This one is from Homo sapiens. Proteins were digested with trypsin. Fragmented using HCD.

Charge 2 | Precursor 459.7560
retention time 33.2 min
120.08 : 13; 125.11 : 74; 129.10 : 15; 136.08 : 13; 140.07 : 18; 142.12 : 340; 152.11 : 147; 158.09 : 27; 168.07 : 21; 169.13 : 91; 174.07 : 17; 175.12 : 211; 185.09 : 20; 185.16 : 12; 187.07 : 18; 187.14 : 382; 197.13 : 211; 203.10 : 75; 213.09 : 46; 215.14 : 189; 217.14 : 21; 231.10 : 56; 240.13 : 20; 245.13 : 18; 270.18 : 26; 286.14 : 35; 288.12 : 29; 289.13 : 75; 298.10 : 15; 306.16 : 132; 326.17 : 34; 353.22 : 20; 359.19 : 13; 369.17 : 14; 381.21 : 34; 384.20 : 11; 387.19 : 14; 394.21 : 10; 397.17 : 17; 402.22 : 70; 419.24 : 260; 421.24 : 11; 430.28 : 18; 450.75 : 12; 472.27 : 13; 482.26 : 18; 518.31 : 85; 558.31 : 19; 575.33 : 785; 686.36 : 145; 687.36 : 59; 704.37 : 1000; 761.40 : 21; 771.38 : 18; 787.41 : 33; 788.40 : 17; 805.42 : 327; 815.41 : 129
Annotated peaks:
158.09	y1-NH3
175.12	y1
187.07	int(EG)
187.14	a2
197.13	b2-H2O
203.10	int(TE-CO)
213.09	int(TE-H2O)
215.14	b2
217.14	int(LM-CO)
231.10	int(TE)
245.13	int(LM)
270.18	int(GVL)
286.14	int(EGV)
288.12	int(TEG)
289.13	y2-NH3
306.16	y2
326.17	b3-H2O
387.19	int(TEGV)
394.21	y7-H2O++
402.22	y3-NH3
419.24	y3
450.75	precursor-H2O++
482.26	b5-H2O
518.31	y4
558.31	y5-NH3
575.33	y5
686.36	y6-H2O
704.37	y6
787.41	y7-H2O
805.42	y7
What it could be: {"LTEGVLMR": 0.99}
Molecular formula: C39H71N11O12S
Error: -3.3 ppm
Matched intensity: 78%
Taxon: Homo sapiens
Measured neutral mass: 917.497 Da
Order not shown by the fragments: none